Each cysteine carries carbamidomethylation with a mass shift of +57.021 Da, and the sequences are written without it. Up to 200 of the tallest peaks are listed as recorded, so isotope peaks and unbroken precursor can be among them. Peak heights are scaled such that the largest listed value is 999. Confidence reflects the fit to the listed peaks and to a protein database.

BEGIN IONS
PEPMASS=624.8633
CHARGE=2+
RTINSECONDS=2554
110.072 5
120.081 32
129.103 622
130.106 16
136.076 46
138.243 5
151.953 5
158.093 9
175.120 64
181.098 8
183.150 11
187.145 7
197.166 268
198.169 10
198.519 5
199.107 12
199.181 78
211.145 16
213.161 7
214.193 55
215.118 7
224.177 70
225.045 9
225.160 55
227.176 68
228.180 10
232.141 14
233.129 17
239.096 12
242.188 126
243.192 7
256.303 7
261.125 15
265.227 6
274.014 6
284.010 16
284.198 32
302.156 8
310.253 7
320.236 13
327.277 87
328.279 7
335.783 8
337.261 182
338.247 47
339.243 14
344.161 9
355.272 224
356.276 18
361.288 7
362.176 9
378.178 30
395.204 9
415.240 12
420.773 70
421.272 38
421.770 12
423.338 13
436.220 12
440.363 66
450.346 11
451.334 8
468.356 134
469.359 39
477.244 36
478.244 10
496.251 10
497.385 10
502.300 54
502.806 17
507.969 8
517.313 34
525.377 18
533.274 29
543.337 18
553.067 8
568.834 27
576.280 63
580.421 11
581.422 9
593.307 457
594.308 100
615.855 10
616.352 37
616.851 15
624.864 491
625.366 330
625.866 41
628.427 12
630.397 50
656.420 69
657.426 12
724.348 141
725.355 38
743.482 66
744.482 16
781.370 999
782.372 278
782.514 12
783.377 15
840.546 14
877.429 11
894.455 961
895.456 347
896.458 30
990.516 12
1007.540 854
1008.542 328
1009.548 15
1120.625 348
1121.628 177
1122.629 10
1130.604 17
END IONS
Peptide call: KLILGMPTYGR (confidence 99%)
Modifications: none
Chemical formula: C57H97N15O14S
Mass error: +4.8 ppm
Intensity explained: 82%
Organism: Homo sapiens
Observed mass: 1247.712 Da
Identified fragments:
136.076 immonium Y
158.093 y1-NH3
175.120 y1
181.098 internal PT-H2O
199.107 internal PT
199.181 internal LI-CO
214.193 a2
215.118 y2-NH3
224.177 b2-H2O
225.160 b2-NH3
227.176 internal LI
228.180 internal LI iso1
232.141 y2
242.188 b2
243.192 b2 iso1
284.198 internal ILG
302.156 internal LGM
327.277 a3
328.279 a3 iso1
337.261 b3-H2O
338.247 b3-NH3
344.161 internal PTY-H2O
355.272 b3
356.276 b3 iso1
362.176 internal PTY
378.178 y3-NH3
395.204 y3
415.240 internal ILGM
440.363 a4
450.346 b4-H2O
451.334 b4-NH3
468.356 b4
469.359 b4 iso1
478.244 y4-H2O
496.251 y4
497.385 a5
525.377 b5
576.280 y5-NH3
593.307 y5
594.308 y5 iso1
615.855 prec-H2O^2+
616.352 prec-NH3^2+
616.851 prec-NH3^2+ iso1
624.864 prec^2+
625.366 prec^2+ iso1
625.866 prec^2+ iso2
628.427 a6
656.420 b6
657.426 b6 iso1
724.348 y6
725.355 y6 iso1
781.370 y7
782.372 y7 iso1
783.377 y7 iso2
877.429 y8-NH3
894.455 y8
895.456 y8 iso1
896.458 y8 iso2
990.516 y9-NH3
1007.540 y9
1008.542 y9 iso1
1009.548 y9 iso2
1120.625 y10
1121.628 y10 iso1
1122.629 y10 iso2

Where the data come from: The material is from Homo sapiens. The fragments were produced by HCD.